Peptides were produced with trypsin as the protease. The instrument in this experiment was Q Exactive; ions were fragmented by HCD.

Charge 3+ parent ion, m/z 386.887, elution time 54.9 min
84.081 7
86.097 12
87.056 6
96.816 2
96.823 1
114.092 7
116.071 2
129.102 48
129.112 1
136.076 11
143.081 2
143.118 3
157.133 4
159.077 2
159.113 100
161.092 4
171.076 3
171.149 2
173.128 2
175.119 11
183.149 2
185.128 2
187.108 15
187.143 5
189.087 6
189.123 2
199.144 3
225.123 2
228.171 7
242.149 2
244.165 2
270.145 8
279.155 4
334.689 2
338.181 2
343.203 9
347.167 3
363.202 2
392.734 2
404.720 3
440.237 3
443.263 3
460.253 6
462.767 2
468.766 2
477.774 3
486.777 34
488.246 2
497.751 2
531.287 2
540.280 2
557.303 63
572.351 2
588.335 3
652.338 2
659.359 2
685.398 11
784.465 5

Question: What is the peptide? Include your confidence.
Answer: SVSTVKPLGDR
Conf.: near certain, 99%

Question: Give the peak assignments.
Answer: 84.081 immonium K-NH3 | 86.097 immonium L/I | 129.112 immonium R | 159.113 a2 | 161.092 internal ST-CO | 171.076 internal ST-H2O | 175.119 y1 | 187.108 b2 | 189.087 internal ST | 228.171 internal VK | 279.155 y5 2+ | 334.689 y6-NH3 2+ | 343.203 y6 2+ | 347.167 y3 | 392.734 y7 2+ | 443.263 y8 2+ | 460.253 y4 | 477.774 y9-H2O 2+ | 486.777 y9 2+ | 540.280 y5-NH3 | 557.303 y5 | 685.398 y6 | 784.465 y7

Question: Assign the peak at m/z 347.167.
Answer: At m/z 347.167: y3, corresponding to the last 3 residues (GDR), charge 1+.

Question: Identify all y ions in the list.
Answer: y1, y3, y4, y5, y6, y7, y8 and y9.